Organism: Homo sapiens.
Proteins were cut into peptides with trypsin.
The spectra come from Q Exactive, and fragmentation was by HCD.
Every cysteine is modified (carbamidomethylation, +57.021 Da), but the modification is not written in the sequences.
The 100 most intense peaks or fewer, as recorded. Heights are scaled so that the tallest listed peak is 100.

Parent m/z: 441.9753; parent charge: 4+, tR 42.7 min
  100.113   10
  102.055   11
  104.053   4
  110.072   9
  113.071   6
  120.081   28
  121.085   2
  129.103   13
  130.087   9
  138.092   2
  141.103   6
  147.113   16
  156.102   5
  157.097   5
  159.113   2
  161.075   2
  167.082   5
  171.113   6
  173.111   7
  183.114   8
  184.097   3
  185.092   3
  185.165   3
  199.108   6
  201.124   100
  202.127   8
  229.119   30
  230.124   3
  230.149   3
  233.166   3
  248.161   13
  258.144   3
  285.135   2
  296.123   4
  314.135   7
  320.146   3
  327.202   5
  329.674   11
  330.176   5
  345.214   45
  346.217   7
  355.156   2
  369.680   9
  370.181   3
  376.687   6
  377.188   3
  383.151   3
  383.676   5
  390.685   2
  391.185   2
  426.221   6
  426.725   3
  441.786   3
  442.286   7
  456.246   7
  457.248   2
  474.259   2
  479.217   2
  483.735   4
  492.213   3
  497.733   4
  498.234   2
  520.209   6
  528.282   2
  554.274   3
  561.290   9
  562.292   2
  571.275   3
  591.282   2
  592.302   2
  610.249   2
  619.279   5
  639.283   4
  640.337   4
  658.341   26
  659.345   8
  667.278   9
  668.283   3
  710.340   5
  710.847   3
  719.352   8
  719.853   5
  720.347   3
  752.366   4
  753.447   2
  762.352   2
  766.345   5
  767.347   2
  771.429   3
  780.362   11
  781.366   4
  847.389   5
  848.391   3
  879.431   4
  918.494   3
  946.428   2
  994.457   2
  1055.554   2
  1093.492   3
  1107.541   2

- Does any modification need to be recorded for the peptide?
  No, nothing to report.

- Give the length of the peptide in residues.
  Residues: 16.

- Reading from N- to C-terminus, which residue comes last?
  K = lysine.

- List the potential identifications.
  DLVGMGHHFLPSEPTK
Estimated probability: 99%

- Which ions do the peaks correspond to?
  - imm(E), 102.055
- imm(M), 104.053
- imm(H), 110.072
- imm(F), 120.081
- imm(F) iso1, 121.085
- y1-H2O, 129.103
- y1-NH3, 130.087
- y1, 147.113
- internal VG, 157.097
- internal PS-H2O, 167.082
- internal PT-CO, 171.113
- y3++, 173.111
- internal PS, 185.092
- internal PT, 199.108
- a2, 201.124
- a2 iso1, 202.127
- b2, 229.119
- b2 iso1, 230.124
- y2-H2O, 230.149
- y2, 248.161
- internal HF, 285.135
- internal PSE-H2O, 296.123
- internal PSE, 314.135
- y3-H2O, 327.202
- y6++, 329.674
- y6++ iso1, 330.176
- y3, 345.214
- y3 iso1, 346.217
- internal GMGH, 383.151
- y4-H2O, 456.246
- y4-H2O iso1, 457.248
- y4, 474.259
- internal GHHF, 479.217
- b9++, 497.733
- b9++ iso1, 498.234
- y9++, 528.282
- b10++, 554.274
- y5, 561.290
- y5 iso1, 562.292
- y6-H2O, 640.337
- y6, 658.341
- y6 iso1, 659.345
- y13++, 719.352
- y13++ iso1, 719.853
- y7, 771.429
- b8, 847.389
- b8 iso1, 848.391
- y8, 918.494
- b9, 994.457
- y9, 1055.554
- b10, 1107.541

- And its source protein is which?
  Polyhomeotic-like protein 2 (PHC2, Q8IXK0), residues 778 to 793.

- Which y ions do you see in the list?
  y1, y2, y3, y4, y5, y6, y7, y8, y9 and y13.